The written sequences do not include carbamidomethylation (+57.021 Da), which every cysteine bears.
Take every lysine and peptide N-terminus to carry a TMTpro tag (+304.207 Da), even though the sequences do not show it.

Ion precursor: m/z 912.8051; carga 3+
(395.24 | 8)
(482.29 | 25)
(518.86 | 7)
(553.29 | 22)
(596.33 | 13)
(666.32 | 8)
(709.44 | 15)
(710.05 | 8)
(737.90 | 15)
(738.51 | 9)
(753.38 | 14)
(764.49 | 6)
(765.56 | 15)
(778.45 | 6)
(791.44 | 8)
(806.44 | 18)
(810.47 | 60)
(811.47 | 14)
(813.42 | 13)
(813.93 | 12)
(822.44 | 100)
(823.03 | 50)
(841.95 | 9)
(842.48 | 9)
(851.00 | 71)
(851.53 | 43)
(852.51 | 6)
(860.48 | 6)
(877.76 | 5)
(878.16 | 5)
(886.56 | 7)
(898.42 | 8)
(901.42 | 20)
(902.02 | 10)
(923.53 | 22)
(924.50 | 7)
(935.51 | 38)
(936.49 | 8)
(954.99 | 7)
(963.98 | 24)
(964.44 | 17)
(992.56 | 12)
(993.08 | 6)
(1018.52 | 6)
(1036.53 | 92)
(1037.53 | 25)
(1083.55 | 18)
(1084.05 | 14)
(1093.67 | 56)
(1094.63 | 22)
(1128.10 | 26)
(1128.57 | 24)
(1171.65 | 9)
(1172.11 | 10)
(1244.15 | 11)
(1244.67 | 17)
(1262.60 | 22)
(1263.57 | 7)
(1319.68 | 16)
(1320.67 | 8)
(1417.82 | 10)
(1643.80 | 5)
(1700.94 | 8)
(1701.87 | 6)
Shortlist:
  MCPIETPEGPNIGLIGSLASYGR	secure
Chemical formula: C113[13C]7H195N29[15N]2O37S2 | Explained intensity: 72% | Bonds covered: 13 of 22 | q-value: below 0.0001 | Protein: DNA-directed RNA polymerase subunit beta (rpoB, A0A291QE99) | Species: Streptomyces formicae | Order not fixed by the main ion series: M1-C2, P3-I4, T6-E8, P10-I12, G13-L14, Y21-R23
Labelled peaks:
y3	395.24
y4	482.29
y5	553.29
y6	666.32
y7	753.38
y8	810.47
y9	923.53
y11	1093.67
y14	1417.82
y14++	709.44
y15++	737.90
y18++	901.42
b2	596.33
b4	806.44
b5	935.51
b8	1262.60
b9	1319.68
b12	1643.80
b12++	822.44
b15++	963.98
b16++	992.56
b19++	1128.10
b20++	1171.65
b12-H2O++	813.42
b14-H2O++	898.42
b15-H2O++	954.99
b18-H2O++	1083.55
b21-H2O++	1244.15
a4	778.45
b13-H2O++ or y17-H2O++	841.95
y17++ or b13++	851.00
b6 or y10	1036.53
y17 or b13	1700.94
y8 isotope	811.47
y9 isotope	924.50
b5 isotope	936.49
y11 isotope	1094.63
b8 isotope	1263.57

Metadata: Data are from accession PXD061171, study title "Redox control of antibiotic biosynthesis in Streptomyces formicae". The sample comes from Streptomyces formicae. Proteins were proteolysed with trypsin. Spectra were recorded on Orbitrap Eclipse using CID fragmentation. Expect fragment mass errors of up to 0.5 m/z.